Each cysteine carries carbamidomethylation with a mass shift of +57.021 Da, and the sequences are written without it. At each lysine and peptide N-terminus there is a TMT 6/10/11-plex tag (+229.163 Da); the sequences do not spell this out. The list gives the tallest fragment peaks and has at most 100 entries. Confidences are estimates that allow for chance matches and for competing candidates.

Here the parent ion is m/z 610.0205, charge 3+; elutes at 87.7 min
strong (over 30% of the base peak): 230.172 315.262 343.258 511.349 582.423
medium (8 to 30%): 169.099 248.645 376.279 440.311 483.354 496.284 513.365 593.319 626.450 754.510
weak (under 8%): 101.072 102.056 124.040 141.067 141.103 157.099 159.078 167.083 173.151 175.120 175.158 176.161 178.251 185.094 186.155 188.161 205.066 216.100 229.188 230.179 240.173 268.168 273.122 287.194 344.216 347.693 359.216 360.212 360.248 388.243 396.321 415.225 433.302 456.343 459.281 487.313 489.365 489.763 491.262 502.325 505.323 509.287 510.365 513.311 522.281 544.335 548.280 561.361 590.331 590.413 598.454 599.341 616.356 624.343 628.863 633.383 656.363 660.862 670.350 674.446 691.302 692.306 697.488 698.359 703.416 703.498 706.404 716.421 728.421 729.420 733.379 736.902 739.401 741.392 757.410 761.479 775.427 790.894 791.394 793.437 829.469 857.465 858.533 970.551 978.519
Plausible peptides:
- EYAISQGM(ox)ITLK, 0.90
Theoretical neutral mass: 1827.0218 Da | Share of listed intensity explained: 19% | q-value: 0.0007 | Neutral mass: 1827.040 Da | Order taken from the database: Q6-G7
Matched peaks: 101.072 (Imm-Q), 102.056 (Imm-E), 230.172 (tag ion), 287.194 (y(3)-17^2+), 359.216 (b(1)), 376.279 (y(1)), 489.365 (y(2)), 522.281 (b(2)), 590.413 (y(3)), 593.319 (b(3)), 703.498 (y(4)), 706.404 (b(4)), 775.427 (b(5)-18), 793.437 (b(5)), 978.519 (b(7))

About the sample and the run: In terms of species, the sample is from Desulfitobacterium hafniense DCB-2. Recorded for this sample: strain: DCB-2; material: cells; extract: OFF-Gel peptide fraction; fraction: 07. Digestion: trypsin. Note that the data were acquired on Orbitrap Fusion Lumos with HCD fragmentation.